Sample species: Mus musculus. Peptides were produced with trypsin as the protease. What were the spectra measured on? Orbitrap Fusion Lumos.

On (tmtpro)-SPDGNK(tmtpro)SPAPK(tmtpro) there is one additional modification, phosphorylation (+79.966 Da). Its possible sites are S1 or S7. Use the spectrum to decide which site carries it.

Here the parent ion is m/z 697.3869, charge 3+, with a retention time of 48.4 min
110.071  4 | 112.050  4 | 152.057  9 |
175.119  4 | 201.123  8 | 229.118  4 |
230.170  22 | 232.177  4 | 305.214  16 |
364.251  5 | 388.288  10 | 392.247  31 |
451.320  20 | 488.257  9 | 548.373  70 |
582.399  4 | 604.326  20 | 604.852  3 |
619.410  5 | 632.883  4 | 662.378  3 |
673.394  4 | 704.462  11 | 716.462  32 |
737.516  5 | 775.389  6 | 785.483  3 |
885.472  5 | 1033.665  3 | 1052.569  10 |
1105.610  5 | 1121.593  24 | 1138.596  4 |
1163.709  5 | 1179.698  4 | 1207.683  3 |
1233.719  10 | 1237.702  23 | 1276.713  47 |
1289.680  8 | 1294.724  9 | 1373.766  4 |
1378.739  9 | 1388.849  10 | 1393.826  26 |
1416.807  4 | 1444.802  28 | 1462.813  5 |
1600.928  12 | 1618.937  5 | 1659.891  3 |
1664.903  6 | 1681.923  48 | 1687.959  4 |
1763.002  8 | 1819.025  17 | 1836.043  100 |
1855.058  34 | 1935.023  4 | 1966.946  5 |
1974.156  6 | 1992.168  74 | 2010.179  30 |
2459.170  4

Compatible with b1 at 392.247, b3 at 604.326 and b5 at 775.389: S7. Not compatible: S1. The site is S7, and the peptide is written (tmtpro)-SPDGNK(tmtpro)S(ph)PAPK(tmtpro).

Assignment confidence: very high, 99%
Ion assignments:
* 451.32 = y1
* 548.37 = y2
* 619.41 = y3
* 716.46 = y4
* 392.25 = b1
* 604.33 = b3
* 775.39 = b5
* 1207.68 = b6
* 785.48 = y5-98
* 1388.85 = y8-98
* 1600.93 = y10-98
* 1276.71 = b7-98
* 1373.77 = b8-98
* 1444.80 = b9-98
* 364.25 = a1
* 1179.70 = a6
* 305.21 = tag ion